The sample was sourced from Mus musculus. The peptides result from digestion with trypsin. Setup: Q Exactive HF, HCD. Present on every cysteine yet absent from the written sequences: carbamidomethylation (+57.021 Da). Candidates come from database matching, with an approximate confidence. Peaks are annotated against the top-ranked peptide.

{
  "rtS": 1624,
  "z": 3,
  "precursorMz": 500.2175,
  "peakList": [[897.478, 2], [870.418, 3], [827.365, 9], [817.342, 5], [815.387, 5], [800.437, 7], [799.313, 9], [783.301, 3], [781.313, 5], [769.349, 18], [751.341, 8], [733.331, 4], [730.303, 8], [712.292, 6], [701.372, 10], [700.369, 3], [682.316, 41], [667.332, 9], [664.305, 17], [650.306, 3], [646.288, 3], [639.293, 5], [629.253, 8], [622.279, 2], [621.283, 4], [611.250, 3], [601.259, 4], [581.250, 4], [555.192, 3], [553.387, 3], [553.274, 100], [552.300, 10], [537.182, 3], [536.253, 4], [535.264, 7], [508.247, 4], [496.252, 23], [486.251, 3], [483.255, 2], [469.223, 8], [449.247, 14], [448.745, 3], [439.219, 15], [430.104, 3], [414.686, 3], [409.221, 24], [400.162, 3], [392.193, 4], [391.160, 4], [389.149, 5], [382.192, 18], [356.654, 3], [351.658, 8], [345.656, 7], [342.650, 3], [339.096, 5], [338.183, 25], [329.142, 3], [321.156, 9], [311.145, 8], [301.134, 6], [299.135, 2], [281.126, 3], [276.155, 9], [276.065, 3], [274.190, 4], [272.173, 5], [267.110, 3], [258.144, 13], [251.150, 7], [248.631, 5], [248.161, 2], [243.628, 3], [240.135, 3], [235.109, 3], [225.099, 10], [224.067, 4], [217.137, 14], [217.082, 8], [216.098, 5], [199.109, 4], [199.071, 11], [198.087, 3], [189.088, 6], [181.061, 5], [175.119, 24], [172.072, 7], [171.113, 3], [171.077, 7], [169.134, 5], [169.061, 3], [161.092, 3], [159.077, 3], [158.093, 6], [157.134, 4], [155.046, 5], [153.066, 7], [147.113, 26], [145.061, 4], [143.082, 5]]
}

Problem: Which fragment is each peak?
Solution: y5 = 553.274, y6 = 682.316, y2 = 338.183, y1 = 175.119, y3 = 409.221, y4 = 496.252, b3 = 382.192, y7 = 769.349, y6-H2O = 664.305, a2 = 217.137, internal SE-H2O = 199.071, internal HS = 225.099, y2-NH3 = 321.156, y7-H2O = 751.341, b4 = 469.223, b6 = 730.303, b5 = 629.253, internal SE = 217.082, y5-H2O = 535.264, internal TS-H2O = 171.077, internal LH = 251.150, b6-H2O = 712.292, y1-NH3 = 158.093, internal TS = 189.088, internal GSA = 216.098, y4 2+ = 248.631, b7 = 817.342, y3-NH3 = 392.193, internal GS = 145.061, a5 = 601.259, internal GSA-H2O = 198.087, internal AY = 235.109, internal TS-CO = 161.092, internal SA = 159.077, b5-H2O = 611.250, b7-H2O 2+ = 400.162

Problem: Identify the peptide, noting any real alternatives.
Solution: MLHSCTSEGSAYR
ID confidence: secure, 99%

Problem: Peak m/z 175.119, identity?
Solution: The ion y1 gives the peak at m/z 175.119; it corresponds to the last residue (R), charge 1+.

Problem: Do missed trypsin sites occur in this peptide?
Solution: No, none.